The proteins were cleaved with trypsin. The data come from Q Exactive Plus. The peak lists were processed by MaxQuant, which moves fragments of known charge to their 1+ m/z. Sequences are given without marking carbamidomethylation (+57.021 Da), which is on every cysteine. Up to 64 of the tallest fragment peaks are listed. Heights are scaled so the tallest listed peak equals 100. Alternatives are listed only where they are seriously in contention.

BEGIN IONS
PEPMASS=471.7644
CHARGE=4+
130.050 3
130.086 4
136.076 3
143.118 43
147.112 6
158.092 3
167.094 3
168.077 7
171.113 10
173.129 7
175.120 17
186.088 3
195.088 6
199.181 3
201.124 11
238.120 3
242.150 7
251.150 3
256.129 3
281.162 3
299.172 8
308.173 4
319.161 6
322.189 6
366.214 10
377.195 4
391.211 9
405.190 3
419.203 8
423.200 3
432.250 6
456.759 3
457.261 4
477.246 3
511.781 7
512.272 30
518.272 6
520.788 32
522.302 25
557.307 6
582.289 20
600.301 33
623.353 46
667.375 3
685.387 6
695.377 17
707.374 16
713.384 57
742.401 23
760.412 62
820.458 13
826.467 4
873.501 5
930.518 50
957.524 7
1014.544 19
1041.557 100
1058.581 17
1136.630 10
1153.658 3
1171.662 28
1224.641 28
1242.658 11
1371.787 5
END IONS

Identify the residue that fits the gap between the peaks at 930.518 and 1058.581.
Gap: 128.063 | Match: glutamine (Q) | Residue mass: 128.059

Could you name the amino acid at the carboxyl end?
Arginine [R].

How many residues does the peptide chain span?
Residues: 17.

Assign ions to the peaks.
y(1) +R at 175.120, y(2) +F at 322.189, y(4) +SL at 522.302, y(5) +T at 623.353, y(6) +H at 760.412, y(7) +L at 873.501, y(8) +G at 930.518, y(9) +Q at 1058.581, y(10) +I at 1171.662, y(12) +SL at 1371.787, b(6) at 600.301, b(7) +L at 713.384, b(8) +I at 826.467, y(1)-17 at 158.092, y(6)-18 at 742.401, y(8)-18(2+) at 456.759, y(9)-17 at 1041.557, y(9)-18(2+) at 520.788, y(10)-18 at 1153.658, b(4)-18 at 366.214, b(6)-18 at 582.289, b(7)-18 at 695.377, a(7) at 685.387, int. GL-28 at 143.118, int. GL at 171.113, int. SL-28 at 173.129, int. QG at 186.088, int. SL at 201.124, int. GPT-18 at 238.120, int. IQ at 242.150, int. LH at 251.150, int. GPT at 256.129, int. IQG at 299.172, int. GLH at 308.173

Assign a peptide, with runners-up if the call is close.
KGPTESLIQGLHTSLFR
How sure: 0.99